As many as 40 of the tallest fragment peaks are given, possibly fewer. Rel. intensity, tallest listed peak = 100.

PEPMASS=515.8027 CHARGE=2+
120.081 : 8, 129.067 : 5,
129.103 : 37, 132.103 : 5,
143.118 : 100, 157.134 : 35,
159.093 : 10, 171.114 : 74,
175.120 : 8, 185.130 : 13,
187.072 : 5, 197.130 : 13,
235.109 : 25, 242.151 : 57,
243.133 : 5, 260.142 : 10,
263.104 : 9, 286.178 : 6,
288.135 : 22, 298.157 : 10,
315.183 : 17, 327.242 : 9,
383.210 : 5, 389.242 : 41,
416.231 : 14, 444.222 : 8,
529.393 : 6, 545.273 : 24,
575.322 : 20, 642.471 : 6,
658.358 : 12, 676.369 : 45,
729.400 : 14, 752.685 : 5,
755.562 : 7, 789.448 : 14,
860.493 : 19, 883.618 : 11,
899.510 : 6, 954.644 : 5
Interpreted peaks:
y1: 132.103
y3: 389.242
y4: 575.322
y5: 676.369
y6: 789.448
y7: 860.493
b2: 171.114
b3: 242.151
b8: 899.510
y2-H2O: 243.133
y5-H2O: 658.358
a2: 143.118
internal-LA-CO: 157.134
internal-LA: 185.130
internal-TW-CO: 260.142
internal-AIT: 286.178
internal-TW: 288.135
internal-WK: 315.183
internal-TWK: 416.231
internal-TWKE: 545.273
imm. W: 159.093
Candidate: GLAITWKEL
Confidence: 99%
Mods: none
Formula: C49H79N11O13
Theoretical neutral mass: 1029.5859 Da
Error: +4.8 ppm
Explained intensity: 74%
Cleavages seen: 6 of 8
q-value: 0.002
Measured neutral mass: 1029.591 Da
Order not shown by the fragments: G1-L2, K7-E8

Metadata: Biological source: Desulfofundulus sp. TPOSR. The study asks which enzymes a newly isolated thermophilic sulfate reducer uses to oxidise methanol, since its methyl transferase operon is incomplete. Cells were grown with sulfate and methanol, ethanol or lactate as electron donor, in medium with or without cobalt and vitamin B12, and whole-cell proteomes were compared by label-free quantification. Digestion of the proteins employed trypsin. These are HCD spectra acquired on Orbitrap Exploris 480.